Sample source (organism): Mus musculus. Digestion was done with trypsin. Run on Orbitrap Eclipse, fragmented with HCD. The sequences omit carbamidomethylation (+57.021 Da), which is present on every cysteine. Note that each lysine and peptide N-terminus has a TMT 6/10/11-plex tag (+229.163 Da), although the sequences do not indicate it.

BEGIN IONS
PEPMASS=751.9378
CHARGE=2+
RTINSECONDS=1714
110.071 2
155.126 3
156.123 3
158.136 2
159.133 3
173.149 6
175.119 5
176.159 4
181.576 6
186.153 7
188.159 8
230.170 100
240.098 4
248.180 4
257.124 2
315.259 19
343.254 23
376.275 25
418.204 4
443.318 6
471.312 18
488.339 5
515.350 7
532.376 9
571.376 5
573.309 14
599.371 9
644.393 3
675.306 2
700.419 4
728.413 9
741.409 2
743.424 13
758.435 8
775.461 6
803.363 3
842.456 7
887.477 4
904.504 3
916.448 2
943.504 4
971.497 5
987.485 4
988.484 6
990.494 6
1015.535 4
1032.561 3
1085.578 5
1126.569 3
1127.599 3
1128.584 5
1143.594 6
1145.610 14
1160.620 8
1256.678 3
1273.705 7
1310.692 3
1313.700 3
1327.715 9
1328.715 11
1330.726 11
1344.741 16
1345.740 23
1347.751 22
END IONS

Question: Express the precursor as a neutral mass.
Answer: 1501.861 Da, from (m/z − 1.00728) × 2.

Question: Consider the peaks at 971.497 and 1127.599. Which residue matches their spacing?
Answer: A residue mass of 156.101, that of arginine (R), matches the observed gap of 156.102.

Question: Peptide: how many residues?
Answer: Residue count: 8.

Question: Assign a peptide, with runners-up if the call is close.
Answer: LQQENERK
ID confidence: 0.99

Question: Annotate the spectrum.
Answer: cleaved tag (230.170), y1 (376.275), b1 (343.254), a1 (315.259), b2 (471.312), precursor-NH3 2+ (743.424), b4 (728.413), y2 (532.376), b3 (599.371), y4-NH3 (758.435), y7 (1160.620), y2-NH3 (515.350), b5 (842.456), y7-NH3 (1143.594), y4 (775.461), a2 (443.318), b6 (971.497), a3 (571.376), a6 (943.504), a4 (700.419), y6-NH3 (1015.535), y5-NH3 (887.477), y3-NH3 (644.393), y6 (1032.561), y5 (904.504), b7 (1127.599)

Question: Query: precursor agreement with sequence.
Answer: From the calculated m/z, 751.9382, an error of -0.5 ppm follows.

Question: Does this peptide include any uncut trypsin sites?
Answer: Cleavage was missed after R7, for a total of 1.